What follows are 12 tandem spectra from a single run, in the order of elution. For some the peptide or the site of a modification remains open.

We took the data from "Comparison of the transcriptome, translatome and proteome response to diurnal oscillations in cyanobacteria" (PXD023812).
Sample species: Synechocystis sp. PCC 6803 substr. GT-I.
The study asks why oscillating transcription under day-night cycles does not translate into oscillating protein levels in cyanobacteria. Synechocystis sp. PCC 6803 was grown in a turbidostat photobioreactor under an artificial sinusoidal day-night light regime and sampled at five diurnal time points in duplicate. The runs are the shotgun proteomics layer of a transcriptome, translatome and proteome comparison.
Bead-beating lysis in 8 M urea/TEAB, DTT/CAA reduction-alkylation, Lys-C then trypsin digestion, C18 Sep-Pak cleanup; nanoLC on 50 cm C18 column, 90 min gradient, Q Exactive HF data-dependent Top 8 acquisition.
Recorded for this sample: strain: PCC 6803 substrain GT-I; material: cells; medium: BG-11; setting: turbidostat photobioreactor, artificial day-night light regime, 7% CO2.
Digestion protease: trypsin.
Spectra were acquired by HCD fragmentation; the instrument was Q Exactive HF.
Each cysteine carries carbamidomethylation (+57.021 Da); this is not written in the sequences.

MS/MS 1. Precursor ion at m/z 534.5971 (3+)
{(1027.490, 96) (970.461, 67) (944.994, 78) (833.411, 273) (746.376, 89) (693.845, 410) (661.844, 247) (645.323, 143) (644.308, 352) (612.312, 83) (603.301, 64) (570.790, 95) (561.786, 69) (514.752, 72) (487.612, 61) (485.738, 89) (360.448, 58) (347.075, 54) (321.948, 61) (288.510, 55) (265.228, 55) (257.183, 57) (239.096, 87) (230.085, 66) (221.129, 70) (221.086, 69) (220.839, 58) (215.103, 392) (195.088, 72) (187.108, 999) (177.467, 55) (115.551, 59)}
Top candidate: DVVM[Oxidation]IGHSTGGGEVAR via the M+1 peak, high
Assignments: a2 at 187.108, internal GH at 195.088, b2 at 215.103, y10(2+) at 485.738, y12-H2O(2+) at 561.786, y12(2+) at 570.790, y13-CH4SO(2+) at 612.312, y13(2+) at 644.308, y7 at 645.323, y14-CH4SO(2+) at 661.844, y14(2+) at 693.845, y8 at 746.376, y9 at 833.411, y10 at 970.461, y11 at 1027.490

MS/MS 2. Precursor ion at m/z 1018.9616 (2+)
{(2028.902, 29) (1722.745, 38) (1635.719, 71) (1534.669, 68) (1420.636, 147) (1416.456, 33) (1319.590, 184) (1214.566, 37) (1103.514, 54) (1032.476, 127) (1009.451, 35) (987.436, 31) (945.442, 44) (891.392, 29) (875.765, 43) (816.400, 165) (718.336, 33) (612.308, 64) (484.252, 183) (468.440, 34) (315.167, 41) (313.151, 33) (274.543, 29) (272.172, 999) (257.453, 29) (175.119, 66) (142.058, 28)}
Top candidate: AAATSTNTS[Formyl]TASEGFQPDPR, low; alternatively AAATSTNTST[Formyl]ASEGFQPDPR, very low
The doubt is over which residue is modified.
Assignments (best match): y1 at 175.119, y2 at 272.172, b4 at 315.167, y4 at 484.252, y5 at 612.308, b8 at 718.336, y7 at 816.400, y8 at 945.442, b11-H2O at 987.436, y9 at 1032.476, y10 at 1103.514, y12 at 1319.590, y13 at 1420.636, y14 at 1534.669, y15 at 1635.719, y16 at 1722.745

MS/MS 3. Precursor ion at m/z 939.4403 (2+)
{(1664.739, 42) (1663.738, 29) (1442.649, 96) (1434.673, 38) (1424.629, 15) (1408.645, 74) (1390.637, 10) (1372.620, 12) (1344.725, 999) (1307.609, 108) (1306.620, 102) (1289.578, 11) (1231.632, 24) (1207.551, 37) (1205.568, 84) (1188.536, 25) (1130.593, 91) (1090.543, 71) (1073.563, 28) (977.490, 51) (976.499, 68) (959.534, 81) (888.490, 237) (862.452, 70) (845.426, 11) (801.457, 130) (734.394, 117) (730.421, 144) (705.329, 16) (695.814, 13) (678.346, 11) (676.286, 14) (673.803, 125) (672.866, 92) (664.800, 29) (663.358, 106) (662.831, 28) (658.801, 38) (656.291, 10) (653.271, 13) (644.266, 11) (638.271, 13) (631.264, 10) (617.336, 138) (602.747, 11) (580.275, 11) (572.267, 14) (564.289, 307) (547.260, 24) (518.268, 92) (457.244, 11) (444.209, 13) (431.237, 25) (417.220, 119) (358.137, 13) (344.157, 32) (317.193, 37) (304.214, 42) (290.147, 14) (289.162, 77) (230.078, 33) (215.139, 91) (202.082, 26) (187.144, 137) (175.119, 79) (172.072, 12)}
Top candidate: TLN[Deamidated]NQTDNNQAVFQNR, low; alternatively TLNN[Deamidated]QTDNNQAVFQNR, low
The doubt is over which residue is modified.
Assignments (best match): y1 at 175.119, a2 at 187.144, b2 at 215.139, y2 at 289.162, internal NQT at 344.157, internal N[Deamidated]NQ at 358.137, y3 at 417.220, b4 at 444.209, y4-NH3 at 547.260, y4 at 564.289, b5 at 572.267, b6-NH3 at 656.291, y5 at 663.358, y6 at 734.394, y7-NH3 at 845.426, y7 at 862.452, y8 at 976.499, y9 at 1090.543, y10-NH3 at 1188.536, y10 at 1205.568, y11-NH3 at 1289.578, y11 at 1306.620, y12 at 1434.673, y14 at 1663.738, y14+i at 1664.739

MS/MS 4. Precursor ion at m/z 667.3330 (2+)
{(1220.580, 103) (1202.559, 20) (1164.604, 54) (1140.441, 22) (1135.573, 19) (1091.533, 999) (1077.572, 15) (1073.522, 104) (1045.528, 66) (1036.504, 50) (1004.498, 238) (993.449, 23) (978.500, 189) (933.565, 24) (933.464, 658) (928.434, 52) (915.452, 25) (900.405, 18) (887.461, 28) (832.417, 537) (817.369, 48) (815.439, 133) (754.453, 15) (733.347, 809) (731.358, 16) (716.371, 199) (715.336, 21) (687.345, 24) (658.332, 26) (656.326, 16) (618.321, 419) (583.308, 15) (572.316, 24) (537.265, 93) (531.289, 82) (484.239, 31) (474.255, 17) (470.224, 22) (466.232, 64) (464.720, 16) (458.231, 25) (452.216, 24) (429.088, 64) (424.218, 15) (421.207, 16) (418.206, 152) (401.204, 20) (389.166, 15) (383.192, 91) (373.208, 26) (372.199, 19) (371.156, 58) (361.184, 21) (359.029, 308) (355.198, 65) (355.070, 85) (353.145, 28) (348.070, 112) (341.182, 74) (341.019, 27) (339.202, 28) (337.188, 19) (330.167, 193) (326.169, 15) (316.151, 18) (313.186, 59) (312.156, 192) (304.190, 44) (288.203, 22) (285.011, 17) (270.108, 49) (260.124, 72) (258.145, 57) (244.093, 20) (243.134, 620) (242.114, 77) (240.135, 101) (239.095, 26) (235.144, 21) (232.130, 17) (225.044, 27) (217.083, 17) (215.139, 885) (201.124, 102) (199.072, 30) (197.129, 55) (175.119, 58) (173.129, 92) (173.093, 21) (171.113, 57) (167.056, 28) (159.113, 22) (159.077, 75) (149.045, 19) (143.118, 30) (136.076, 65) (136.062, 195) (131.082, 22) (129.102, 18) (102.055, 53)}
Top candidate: LESATVDSLGS[Formyl]AR, fairly high
Assignments: imm E at 102.055, internal SA-CO at 131.082, internal LG-CO at 143.118, internal SA at 159.077, internal LG at 171.113, internal AT at 173.093, internal TV-CO at 173.129, y1 at 175.119, internal ES-H2O at 199.072, internal TV at 201.124, a2 at 215.139, internal ES at 217.083, internal SLG-H2O at 240.135, internal SAT-H2O at 242.114, b2 at 243.134, internal GS[Formyl]A at 244.093, internal SLG at 258.145, internal SAT at 260.124, b3-H2O at 312.156, internal TVD at 316.151, b3 at 330.167, y3 at 361.184, a4 at 373.208, b4-H2O at 383.192, internal ESAT at 389.166, b4 at 401.204, y4 at 418.206, y9-H2O(2+) at 458.231, b5-H2O at 484.239, y5 at 531.289, y11-H2O(2+) at 537.265, b6-H2O at 583.308, y6 at 618.321, p-H2O(2+) at 658.332, y7-H2O at 715.336, y7 at 733.347, y8 at 832.417, y9-H2O at 915.452, y9 at 933.464, y10 at 1004.498, y11-H2O at 1073.522, y11 at 1091.533, y12-H2O at 1202.559, y12 at 1220.580

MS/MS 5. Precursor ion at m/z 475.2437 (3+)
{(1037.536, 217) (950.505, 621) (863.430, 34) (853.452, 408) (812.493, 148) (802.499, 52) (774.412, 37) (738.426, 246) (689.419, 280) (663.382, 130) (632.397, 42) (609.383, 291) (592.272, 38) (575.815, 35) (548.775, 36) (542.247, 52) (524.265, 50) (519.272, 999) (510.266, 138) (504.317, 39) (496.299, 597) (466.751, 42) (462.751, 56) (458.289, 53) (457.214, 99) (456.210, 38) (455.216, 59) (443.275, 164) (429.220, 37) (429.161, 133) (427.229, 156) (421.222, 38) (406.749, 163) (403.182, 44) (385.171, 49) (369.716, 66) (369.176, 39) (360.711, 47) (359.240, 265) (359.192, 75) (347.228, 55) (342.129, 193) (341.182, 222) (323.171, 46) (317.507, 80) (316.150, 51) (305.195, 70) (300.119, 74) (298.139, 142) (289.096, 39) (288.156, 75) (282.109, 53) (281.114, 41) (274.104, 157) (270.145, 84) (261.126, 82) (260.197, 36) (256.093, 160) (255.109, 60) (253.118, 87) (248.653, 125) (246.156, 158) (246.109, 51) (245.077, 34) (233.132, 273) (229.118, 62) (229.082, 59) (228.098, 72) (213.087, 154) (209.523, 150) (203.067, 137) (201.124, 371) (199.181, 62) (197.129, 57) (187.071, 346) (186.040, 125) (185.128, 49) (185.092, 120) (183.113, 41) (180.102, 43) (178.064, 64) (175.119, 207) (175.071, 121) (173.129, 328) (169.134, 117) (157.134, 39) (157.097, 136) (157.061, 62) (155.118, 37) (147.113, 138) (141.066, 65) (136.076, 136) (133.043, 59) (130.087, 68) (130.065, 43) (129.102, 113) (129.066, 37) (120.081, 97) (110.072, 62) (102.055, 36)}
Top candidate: AN[Deamidated]SLSPDEIHLAR, high
Assignments: imm E at 102.055, imm H at 110.072, internal SP-CO at 157.097, internal LA-CO at 157.134, internal SL-CO at 173.129, internal N[Deamidated]S-CO at 175.071, y1 at 175.119, internal SL-H2O at 183.113, internal SP at 185.092, internal LA at 185.128, b2 at 187.071, internal SL at 201.124, internal N[Deamidated]S at 203.067, internal PD at 213.087, internal DE at 245.077, a3 at 246.109, y2 at 246.156, y4(2+) at 248.653, b3-H2O at 256.093, internal SLS-H2O at 270.145, b3 at 274.104, internal SPD-H2O at 282.109, internal SLS at 288.156, internal N[Deamidated]SL-H2O at 298.139, internal SPD at 300.119, y5(2+) at 305.195, internal N[Deamidated]SL at 316.150, internal PDE at 342.129, y3 at 359.240, y6-H2O(2+) at 360.711, b4-H2O at 369.176, y6(2+) at 369.716, internal N[Deamidated]SLS at 403.182, y7(2+) at 427.229, internal SPDE at 429.161, internal PDEI at 455.216, b5-H2O at 456.210, y8-H2O(2+) at 466.751, y4 at 496.299, y9-H2O(2+) at 510.266, y9(2+) at 519.272, y10(2+) at 575.815, internal PDEIH at 592.272, y5 at 609.383, y6 at 738.426, y7 at 853.452, y8 at 950.505, y9 at 1037.536

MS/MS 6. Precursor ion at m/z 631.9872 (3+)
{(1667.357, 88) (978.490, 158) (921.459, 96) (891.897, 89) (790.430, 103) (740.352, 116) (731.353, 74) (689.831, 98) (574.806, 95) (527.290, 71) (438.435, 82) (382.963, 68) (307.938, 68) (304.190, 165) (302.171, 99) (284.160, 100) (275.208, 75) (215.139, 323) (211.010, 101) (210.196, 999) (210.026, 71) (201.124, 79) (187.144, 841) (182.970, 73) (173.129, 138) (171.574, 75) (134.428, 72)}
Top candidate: TLSITDN[Deamidated]GIGMTADEVKK, fairly high
Assignments: internal LS-CO at 173.129, a2 at 187.144, internal LS at 201.124, b2 at 215.139, y2 at 275.208, b3-H2O at 284.160, b3 at 302.171, y11(2+) at 574.806, y13(2+) at 689.831, y14-H2O(2+) at 731.353, y14(2+) at 740.352, y7 at 790.430, y9 at 978.490

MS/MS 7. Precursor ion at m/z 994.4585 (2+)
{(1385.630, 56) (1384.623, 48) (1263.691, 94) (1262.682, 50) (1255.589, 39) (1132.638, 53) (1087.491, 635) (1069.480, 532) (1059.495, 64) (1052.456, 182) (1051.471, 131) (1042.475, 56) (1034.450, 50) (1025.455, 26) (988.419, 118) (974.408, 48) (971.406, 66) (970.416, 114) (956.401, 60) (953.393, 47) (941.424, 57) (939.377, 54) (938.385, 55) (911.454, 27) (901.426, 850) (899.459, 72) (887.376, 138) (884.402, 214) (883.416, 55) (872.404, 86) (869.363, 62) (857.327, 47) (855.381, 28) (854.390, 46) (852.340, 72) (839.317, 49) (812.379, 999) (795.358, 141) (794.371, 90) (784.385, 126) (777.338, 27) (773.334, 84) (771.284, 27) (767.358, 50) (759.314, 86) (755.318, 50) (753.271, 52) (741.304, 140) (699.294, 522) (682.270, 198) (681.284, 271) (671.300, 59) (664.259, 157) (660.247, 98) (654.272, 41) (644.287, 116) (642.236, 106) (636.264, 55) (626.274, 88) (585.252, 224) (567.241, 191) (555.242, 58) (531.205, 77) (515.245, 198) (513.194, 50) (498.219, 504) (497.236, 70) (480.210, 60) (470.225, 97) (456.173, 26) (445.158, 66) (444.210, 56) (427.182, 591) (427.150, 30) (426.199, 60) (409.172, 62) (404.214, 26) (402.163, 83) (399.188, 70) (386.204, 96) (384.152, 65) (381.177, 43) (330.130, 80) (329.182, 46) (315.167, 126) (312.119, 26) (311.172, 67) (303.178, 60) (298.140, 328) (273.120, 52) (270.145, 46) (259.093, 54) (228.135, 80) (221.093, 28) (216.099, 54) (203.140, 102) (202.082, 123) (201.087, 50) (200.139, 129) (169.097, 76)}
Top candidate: LSQN[Deamidated]AEENTVPAEEASNIA, high
Assignments: internal PA at 169.097, internal NI-CO at 200.139, internal AE at 201.087, internal SN at 202.082, y2 at 203.140, internal SQ at 216.099, internal NI at 228.135, internal EE at 259.093, internal ASN at 273.120, internal PAE at 298.140, b3-H2O at 311.172, internal AEE-H2O at 312.119, internal NTV at 315.167, b3 at 329.182, internal AEE at 330.130, y4-H2O at 386.204, internal SQN[Deamidated]A at 402.163, y4 at 404.214, b4-H2O at 426.199, b4-NH3 at 427.182, b4 at 444.210, internal N[Deamidated]AEE at 445.158, b5-H2O at 497.236, b5-NH3 at 498.219, b5 at 515.245, internal PAEEAS at 585.252, b6-H2O at 626.274, b6 at 644.287, b7-H2O at 755.318, b7 at 773.334, b8-H2O at 869.363, y9-H2O at 883.416, y9-NH3 at 884.402, b8 at 887.376, y9 at 901.426, b9-H2O at 970.416, b9 at 988.419, a10 at 1059.495, b10-H2O at 1069.480, b10 at 1087.491, b12 at 1255.589, b13 at 1384.623, b13+i at 1385.630

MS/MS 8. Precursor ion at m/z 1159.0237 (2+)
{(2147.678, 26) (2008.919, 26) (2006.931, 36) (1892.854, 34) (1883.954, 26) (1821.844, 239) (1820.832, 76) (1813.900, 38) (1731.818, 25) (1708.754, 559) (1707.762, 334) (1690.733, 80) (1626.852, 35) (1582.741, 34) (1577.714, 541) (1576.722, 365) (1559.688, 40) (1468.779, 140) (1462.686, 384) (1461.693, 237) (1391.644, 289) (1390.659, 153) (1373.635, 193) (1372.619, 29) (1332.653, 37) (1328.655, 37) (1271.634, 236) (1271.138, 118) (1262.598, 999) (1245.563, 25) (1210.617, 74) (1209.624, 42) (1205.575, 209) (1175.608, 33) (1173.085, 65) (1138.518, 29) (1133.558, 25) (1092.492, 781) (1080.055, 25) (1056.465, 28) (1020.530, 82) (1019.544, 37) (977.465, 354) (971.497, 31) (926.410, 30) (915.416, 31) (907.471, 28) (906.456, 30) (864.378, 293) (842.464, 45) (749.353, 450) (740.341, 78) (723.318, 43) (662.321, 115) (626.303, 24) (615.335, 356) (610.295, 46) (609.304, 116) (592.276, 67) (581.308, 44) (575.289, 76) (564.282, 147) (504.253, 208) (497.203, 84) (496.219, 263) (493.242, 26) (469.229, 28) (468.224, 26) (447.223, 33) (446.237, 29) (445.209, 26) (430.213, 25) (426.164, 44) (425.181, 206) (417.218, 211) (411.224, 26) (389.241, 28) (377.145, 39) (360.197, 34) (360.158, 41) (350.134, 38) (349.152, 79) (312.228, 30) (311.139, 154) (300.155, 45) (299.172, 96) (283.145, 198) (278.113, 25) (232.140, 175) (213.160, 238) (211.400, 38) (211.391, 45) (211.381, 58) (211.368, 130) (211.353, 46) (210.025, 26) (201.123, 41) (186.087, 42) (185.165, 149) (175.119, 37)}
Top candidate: FYNALMDAQ[Deamidated]GIDLDSSASGQGR, fairly high
Assignments: y1 at 175.119, internal NA at 186.087, y2 at 232.140, internal YN at 278.113, a2 at 283.145, internal NAL at 299.172, internal Q[Deamidated]GI at 300.155, b2 at 311.139, internal YNA at 349.152, internal LMD at 360.158, y3 at 360.197, y4 at 417.218, b3 at 425.181, internal NALM at 430.213, a4 at 468.224, b4 at 496.219, y5 at 504.253, y6 at 575.289, a5 at 581.308, b5-NH3 at 592.276, b5 at 609.304, y7 at 662.321, b6-NH3 at 723.318, b6 at 740.341, y8 at 749.353, y9 at 864.378, b8 at 926.410, y10 at 977.465, y11 at 1092.492, y12 at 1205.575, y13-NH3 at 1245.563, y13 at 1262.598, y14-H2O at 1373.635, y14 at 1391.644, y15 at 1462.686, y16-H2O at 1559.688, y16 at 1577.714, y17-H2O at 1690.733, y17 at 1708.754, y18 at 1821.844, y19 at 1892.854, y20 at 2006.931

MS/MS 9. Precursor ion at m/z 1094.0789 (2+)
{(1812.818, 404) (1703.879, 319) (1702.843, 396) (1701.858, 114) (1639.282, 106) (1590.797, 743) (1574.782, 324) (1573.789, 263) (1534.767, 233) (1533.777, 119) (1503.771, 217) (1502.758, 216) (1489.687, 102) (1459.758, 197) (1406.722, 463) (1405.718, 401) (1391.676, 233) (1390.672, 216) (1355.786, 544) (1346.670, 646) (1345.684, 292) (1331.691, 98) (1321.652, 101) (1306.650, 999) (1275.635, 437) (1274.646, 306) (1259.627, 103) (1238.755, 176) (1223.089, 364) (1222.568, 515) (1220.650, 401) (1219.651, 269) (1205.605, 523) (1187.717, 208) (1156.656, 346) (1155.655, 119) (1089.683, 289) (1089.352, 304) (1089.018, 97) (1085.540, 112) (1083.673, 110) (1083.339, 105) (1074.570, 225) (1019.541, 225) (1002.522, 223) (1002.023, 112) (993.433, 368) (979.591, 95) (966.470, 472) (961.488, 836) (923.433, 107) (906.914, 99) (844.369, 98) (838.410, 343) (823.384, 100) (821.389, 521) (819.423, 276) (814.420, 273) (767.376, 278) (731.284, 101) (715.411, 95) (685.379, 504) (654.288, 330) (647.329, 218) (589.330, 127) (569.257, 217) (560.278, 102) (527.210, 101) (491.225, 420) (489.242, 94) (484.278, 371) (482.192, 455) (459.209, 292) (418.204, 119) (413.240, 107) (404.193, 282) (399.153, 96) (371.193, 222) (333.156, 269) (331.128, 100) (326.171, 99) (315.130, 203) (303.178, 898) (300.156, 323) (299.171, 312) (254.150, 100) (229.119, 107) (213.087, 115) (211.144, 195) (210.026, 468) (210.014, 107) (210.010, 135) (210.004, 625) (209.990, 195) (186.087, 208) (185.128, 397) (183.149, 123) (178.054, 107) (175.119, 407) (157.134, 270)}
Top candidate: LAIN[Deamidated]ALGQVTGETVTESVLDR, high
Assignments: a2 at 157.134, y1 at 175.119, b2 at 185.128, internal LGQ at 299.171, internal AIN[Deamidated] at 300.156, internal AIN[Deamidated]A at 371.193, b4 at 413.240, b5 at 484.278, y5 at 589.330, y7 at 819.423, y19(2+) at 1002.023, y19(2+)+i at 1002.522, y9 at 1019.541, y11 at 1205.605, y12 at 1306.650, y13 at 1405.718, y13+i at 1406.722, y14 at 1533.777, y15 at 1590.797, y16 at 1703.879

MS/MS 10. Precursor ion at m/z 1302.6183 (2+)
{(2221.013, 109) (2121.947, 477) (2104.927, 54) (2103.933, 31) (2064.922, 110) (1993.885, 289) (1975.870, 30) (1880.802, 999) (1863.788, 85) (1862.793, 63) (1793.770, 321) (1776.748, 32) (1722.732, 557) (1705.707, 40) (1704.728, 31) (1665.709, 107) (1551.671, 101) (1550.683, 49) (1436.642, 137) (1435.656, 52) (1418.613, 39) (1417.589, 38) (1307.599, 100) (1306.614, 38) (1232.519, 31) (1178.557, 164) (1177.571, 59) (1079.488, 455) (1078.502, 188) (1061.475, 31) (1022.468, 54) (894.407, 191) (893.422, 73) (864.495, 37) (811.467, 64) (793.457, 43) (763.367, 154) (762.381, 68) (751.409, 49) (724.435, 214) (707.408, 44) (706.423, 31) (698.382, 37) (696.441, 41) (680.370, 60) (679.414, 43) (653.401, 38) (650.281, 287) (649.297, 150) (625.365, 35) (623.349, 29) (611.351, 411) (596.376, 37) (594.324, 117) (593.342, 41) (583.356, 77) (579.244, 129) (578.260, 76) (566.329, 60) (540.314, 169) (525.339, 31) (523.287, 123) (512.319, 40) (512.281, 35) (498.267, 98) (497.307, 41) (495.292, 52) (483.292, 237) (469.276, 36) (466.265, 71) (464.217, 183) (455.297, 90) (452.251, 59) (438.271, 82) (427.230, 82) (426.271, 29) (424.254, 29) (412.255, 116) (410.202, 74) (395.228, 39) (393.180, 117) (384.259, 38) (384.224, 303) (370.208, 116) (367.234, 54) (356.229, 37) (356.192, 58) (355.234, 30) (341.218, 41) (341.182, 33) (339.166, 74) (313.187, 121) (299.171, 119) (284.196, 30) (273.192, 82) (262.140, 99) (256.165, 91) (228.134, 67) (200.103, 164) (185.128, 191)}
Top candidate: AIAQVGAISAGNDEEVGQMIAN[Deamidated]AMDK, fairly high
Assignments: b2 at 185.128, internal AQ at 200.103, internal QV at 228.134, b3 at 256.165, y2 at 262.140, internal AQV at 299.171, internal IAQ at 313.187, internal VGAI at 341.218, internal AQVG at 356.192, a4 at 356.229, b4 at 384.224, y3 at 393.180, internal IAQV at 412.255, a5 at 455.297, y4 at 464.217, b5-NH3 at 466.265, b5 at 483.292, a6 at 512.319, b6-NH3 at 523.287, b6 at 540.314, y5 at 579.244, a7 at 583.356, b7-H2O at 593.342, b7-NH3 at 594.324, b7 at 611.351, y6 at 650.281, a8 at 696.441, b8-H2O at 706.423, b8-NH3 at 707.408, b8 at 724.435, y7 at 763.367, b9-H2O at 793.457, b9 at 811.467, b10-H2O at 864.495, y8 at 894.407, y9 at 1022.468, y21(2+) at 1061.475, y10 at 1079.488, y11 at 1178.557, y12 at 1307.599, y13 at 1436.642, y14 at 1551.671, y15 at 1665.709, y16-H2O at 1704.728, y16-NH3 at 1705.707, y16 at 1722.732, y17-NH3 at 1776.748, y17 at 1793.770, y18-H2O at 1862.793, y18-NH3 at 1863.788, y18 at 1880.802, y19-H2O at 1975.870, y19 at 1993.885, y20 at 2064.922, y21-H2O at 2103.933, y21-NH3 at 2104.927, y21 at 2121.947, y22 at 2221.013

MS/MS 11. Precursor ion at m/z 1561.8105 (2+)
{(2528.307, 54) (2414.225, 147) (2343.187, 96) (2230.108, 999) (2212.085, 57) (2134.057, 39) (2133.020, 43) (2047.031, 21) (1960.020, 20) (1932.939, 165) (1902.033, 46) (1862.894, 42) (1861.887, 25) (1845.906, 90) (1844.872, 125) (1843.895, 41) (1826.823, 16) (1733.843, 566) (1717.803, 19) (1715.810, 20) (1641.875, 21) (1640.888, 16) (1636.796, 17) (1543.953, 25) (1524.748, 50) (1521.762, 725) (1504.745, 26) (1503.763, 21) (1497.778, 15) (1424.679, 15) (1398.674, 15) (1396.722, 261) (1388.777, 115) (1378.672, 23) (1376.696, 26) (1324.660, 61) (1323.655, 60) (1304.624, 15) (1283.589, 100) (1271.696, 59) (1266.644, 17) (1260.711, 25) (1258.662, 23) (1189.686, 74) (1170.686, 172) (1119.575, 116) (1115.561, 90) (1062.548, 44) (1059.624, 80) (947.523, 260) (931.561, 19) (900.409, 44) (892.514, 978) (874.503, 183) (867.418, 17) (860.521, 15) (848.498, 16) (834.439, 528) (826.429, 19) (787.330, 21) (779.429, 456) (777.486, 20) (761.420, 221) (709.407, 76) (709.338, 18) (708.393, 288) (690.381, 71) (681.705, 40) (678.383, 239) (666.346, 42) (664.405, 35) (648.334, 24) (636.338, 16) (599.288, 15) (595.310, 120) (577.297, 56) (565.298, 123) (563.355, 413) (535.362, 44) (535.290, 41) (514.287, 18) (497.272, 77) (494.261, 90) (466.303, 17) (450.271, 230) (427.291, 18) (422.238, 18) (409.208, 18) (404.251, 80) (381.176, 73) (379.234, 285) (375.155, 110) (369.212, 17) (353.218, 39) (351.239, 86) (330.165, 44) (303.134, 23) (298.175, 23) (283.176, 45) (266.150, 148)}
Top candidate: TIDPPAIAIPSLAQPDPTGFGDIPTTMSVAK via the M+1 peak, high
Assignments: internal PPA at 266.150, internal IPS at 298.175, b3 at 330.165, internal PAIA at 353.218, internal AIPS at 369.212, internal PPAI at 379.234, internal DPPA at 381.176, y4 at 404.251, b4-H2O at 409.208, internal PPAIA at 450.271, internal PAIAI at 466.303, internal PSLAQ at 497.272, y5 at 535.290, internal PPAIAI at 563.355, b6-H2O at 577.297, b6 at 595.310, y6 at 636.338, b7-H2O at 690.381, b7 at 708.393, b8-H2O at 761.420, b8 at 779.429, y8 at 834.439, y17(2+) at 867.418, b9-H2O at 874.503, b9 at 892.514, y9 at 947.523, y10 at 1062.548, y22(2+) at 1115.561, y11 at 1119.575, b12 at 1189.686, b13 at 1260.711, y12 at 1266.644, y13 at 1323.655, y13+i at 1324.660, b14 at 1388.777, y28(2+) at 1396.722, y15-H2O at 1503.763, y15-NH3 at 1504.745, y15 at 1521.762, y16 at 1636.796, y17 at 1733.843, y18-H2O at 1843.895, y18-NH3 at 1844.872, y18 at 1861.887, y18+i at 1862.894, y19 at 1932.939, y22-H2O at 2212.085, y22 at 2230.108, y23 at 2343.187, y24 at 2414.225

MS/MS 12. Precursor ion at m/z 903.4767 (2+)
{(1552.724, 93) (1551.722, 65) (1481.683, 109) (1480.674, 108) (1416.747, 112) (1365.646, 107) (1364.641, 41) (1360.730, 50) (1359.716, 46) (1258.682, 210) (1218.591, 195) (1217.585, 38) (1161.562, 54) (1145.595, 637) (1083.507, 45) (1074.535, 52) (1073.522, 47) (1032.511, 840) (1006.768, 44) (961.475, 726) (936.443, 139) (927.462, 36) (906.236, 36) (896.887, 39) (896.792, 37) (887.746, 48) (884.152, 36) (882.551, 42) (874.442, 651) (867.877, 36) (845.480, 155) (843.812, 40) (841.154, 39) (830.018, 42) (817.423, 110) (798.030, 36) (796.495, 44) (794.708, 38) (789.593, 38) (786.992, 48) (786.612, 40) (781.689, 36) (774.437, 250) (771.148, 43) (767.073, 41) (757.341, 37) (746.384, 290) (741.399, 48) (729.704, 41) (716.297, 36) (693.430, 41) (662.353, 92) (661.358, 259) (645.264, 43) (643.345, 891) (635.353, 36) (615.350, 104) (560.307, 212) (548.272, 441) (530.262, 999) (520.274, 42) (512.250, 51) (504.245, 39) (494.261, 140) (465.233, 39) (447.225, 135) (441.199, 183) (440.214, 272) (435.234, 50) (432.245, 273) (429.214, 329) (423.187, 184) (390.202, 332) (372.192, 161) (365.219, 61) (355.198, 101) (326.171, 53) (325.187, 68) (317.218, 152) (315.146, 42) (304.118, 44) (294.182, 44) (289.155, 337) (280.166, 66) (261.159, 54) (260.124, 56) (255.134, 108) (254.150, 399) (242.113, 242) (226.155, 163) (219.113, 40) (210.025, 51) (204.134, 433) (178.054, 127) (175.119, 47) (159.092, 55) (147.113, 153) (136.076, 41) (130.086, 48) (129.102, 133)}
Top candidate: [Formyl]-FITGTLLASGAWQDLGK, fairly high
Assignments: y1-H2O at 129.102, y1-NH3 at 130.086, y1 at 147.113, imm W at 159.092, y2 at 204.134, internal TGT-H2O at 242.113, internal TGT at 260.124, a2 at 261.159, b2 at 289.155, internal WQ at 315.146, y3 at 317.218, b3-H2O at 372.192, b3 at 390.202, b4-H2O at 429.214, y4 at 432.245, b4 at 447.225, a5 at 520.274, b5-H2O at 530.262, b5 at 548.272, y5 at 560.307, b6-H2O at 643.345, b6 at 661.358, y6 at 746.384, b7 at 774.437, y7 at 817.423, b8 at 845.480, y8 at 874.442, y9 at 961.475, y10 at 1032.511, y11 at 1145.595, y12 at 1258.682, y13 at 1359.716, y13+i at 1360.730, y14 at 1416.747